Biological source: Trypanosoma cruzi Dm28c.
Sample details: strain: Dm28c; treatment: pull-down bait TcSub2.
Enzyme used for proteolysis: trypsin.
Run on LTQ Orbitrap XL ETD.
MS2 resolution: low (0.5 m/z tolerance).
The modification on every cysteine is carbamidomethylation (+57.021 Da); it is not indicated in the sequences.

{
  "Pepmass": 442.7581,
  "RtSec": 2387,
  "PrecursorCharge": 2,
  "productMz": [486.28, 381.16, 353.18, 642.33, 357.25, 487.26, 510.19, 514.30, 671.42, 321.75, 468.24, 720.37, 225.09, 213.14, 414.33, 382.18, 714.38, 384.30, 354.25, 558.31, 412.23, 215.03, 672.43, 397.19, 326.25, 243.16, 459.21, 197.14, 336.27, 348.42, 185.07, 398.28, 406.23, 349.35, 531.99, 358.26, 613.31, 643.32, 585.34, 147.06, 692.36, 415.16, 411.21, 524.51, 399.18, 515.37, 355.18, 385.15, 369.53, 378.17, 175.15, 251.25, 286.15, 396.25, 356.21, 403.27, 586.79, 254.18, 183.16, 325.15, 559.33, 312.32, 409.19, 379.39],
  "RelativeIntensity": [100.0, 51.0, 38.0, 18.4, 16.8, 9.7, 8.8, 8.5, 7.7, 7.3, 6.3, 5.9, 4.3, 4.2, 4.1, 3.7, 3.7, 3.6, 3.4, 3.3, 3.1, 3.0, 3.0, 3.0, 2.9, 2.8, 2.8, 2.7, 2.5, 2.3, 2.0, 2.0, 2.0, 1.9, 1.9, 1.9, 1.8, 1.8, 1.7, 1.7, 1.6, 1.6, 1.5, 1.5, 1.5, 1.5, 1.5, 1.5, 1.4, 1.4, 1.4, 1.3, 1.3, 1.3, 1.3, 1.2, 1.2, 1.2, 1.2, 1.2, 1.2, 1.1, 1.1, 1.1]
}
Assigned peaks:
m/z 215.03: a2
m/z 225.09: b2-H2O
m/z 321.75: y6++
m/z 357.25: y3
m/z 358.26: y3 isotope
m/z 381.16: b4-H2O
m/z 382.18: b4-H2O isotope
m/z 468.24: y4-H2O
m/z 486.28: y4
m/z 487.26: y4 isotope
m/z 510.19: b5-H2O
m/z 642.33: y6
m/z 643.32: y6 isotope
m/z 720.37: b7-H2O
Best hit: ELGVEPIK, firm, 99%
Elemental formula: C40H69N9O13 | Share of listed intensity explained: 62% | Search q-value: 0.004 | From protein: Histidine ammonia-lyase (TCDM_05967, V5BD20) | Location: 82-89 | Protein's organism: Trypanosoma cruzi | Order taken from the database: E1-L2, G3-V4, P6-K8